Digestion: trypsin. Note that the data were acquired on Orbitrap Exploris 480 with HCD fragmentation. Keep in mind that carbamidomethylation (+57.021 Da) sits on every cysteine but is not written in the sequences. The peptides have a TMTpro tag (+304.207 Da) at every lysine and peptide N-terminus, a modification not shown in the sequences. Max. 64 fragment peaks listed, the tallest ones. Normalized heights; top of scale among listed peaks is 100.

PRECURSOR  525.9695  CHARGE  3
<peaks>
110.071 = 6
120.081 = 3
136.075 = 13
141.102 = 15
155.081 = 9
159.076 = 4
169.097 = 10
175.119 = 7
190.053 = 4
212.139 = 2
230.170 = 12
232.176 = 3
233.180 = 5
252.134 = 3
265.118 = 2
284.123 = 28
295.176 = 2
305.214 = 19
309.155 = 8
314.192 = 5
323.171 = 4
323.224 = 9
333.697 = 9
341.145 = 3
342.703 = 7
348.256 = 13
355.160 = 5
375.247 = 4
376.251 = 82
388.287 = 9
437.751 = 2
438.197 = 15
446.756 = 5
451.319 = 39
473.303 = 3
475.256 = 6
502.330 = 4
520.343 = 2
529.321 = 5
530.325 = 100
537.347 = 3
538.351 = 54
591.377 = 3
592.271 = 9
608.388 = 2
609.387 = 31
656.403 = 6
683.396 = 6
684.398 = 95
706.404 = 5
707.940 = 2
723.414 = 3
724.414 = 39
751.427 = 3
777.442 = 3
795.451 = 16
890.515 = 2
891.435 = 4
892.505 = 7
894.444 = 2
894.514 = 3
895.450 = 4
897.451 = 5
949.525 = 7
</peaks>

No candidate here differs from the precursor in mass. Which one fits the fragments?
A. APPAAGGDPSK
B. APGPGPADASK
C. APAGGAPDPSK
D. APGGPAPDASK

The answer is B.

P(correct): 0.99
Peak annotations: 141.102 PA-CO internal | 155.081 PG internal | 159.076 AS internal | 169.097 PA internal | 252.134 PGP internal | 284.123 PAD internal | 305.214 cleaved tag | 309.155 PGPG internal | 323.171 PGPA internal | 341.145 GPAD internal | 348.256 a1 | 355.160 PADA internal | 376.251 b1 | 437.751 y6-H2O++ | 438.197 PGPAD internal | 446.756 y6++ | 451.319 y1 | 473.303 b2 | 502.330 a3 | 520.343 y2-H2O | 530.325 b3 | 538.351 y2 | 591.377 y3-H2O | 609.387 y3 | 656.403 a5 | 684.398 b5 | 706.404 y4-H2O | 724.414 y4 | 777.442 y5-H2O | 795.451 y5 | 892.505 y6 | 949.525 y7